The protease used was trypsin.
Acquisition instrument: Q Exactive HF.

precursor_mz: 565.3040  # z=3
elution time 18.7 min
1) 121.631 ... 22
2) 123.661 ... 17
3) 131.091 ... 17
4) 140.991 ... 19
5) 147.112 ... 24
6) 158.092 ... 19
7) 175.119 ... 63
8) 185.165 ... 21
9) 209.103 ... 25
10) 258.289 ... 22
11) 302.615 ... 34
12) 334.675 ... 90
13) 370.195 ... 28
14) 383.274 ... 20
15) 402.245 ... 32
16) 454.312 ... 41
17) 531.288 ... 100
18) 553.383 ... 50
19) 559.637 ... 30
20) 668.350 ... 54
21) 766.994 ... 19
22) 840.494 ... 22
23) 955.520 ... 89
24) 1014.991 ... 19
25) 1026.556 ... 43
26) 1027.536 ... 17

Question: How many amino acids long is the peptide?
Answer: The peptide is 15 residues long.

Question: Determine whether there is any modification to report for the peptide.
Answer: None to report.

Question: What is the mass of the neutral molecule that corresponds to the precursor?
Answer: 1692.890 Da [(m/z − 1.00728) × 3].

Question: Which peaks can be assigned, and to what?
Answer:
m/z 531.29: y4
m/z 334.68: y5++
m/z 955.52: b9
m/z 175.12: y1
m/z 668.35: y5
m/z 553.38: b5
m/z 1026.56: b10
m/z 454.31: b4
m/z 402.25: y3
m/z 559.64: precursor-NH3+++
m/z 370.20: y6++
m/z 209.10: AH internal
m/z 840.49: b8
m/z 383.27: b3
m/z 158.09: y1-NH3

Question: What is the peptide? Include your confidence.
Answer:
* RIIAVTGEDAHEVQR	99%